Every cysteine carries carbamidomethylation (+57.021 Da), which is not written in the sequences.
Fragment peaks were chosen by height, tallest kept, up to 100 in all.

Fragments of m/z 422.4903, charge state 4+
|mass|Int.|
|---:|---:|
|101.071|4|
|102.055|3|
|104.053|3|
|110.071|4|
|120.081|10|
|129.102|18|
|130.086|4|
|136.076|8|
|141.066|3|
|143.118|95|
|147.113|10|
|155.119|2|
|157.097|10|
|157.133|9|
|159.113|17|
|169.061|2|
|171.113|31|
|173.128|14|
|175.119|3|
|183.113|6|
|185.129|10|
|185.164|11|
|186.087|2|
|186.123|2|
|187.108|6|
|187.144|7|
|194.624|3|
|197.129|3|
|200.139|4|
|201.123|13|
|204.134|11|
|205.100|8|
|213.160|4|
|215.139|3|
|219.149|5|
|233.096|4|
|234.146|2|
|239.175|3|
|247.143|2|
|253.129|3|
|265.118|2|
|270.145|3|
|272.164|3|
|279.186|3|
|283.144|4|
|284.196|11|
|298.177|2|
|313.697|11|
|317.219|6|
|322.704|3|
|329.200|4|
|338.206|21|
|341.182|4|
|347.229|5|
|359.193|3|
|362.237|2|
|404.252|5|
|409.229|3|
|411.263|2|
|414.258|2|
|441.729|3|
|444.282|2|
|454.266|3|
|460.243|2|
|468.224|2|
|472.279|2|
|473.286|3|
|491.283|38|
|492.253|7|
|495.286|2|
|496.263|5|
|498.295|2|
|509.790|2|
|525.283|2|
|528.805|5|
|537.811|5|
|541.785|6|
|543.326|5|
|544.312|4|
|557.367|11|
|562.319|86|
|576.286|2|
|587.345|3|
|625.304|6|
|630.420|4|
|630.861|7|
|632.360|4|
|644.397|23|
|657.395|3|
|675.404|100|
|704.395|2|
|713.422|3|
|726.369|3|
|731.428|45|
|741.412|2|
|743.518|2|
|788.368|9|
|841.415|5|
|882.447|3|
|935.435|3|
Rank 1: ANQISVEIKNDLSKK (90%)
PTMs: none
Calculated monoisotopic mass: 1685.9312 Da
Precursor mass error: +0.5 ppm
Share of listed intensity explained: 10%
Bond coverage: 9 of 14
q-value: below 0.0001
Annotated peaks:
101.071 → imm(Q)
102.055 → imm(E)
129.102 → y1-H2O
130.086 → y1-NH3
147.113 → y1
159.113 → y4 3+
169.061 → b2-NH3
186.087 → b2
362.237 → y3
473.286 → y8 2+
528.805 → y9-H2O 2+
537.811 → y9 2+
587.345 → y10 2+
630.861 → y11 2+
704.395 → y6
Looks chimeric with: TMVFYESPHR [z=3] - y1 175.119, b2 233.096, y3 409.229, y4 496.263, y5 625.304, y6 788.368, y7 935.435

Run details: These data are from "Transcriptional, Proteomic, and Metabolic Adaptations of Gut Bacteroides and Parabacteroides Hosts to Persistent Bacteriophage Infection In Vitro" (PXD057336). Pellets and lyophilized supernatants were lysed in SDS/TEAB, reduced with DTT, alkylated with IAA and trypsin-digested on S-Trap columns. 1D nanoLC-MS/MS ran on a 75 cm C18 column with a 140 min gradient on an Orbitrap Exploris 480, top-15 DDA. The proteins had been digested by trypsin. Note that the data were acquired on Orbitrap Exploris 480 with HCD fragmentation.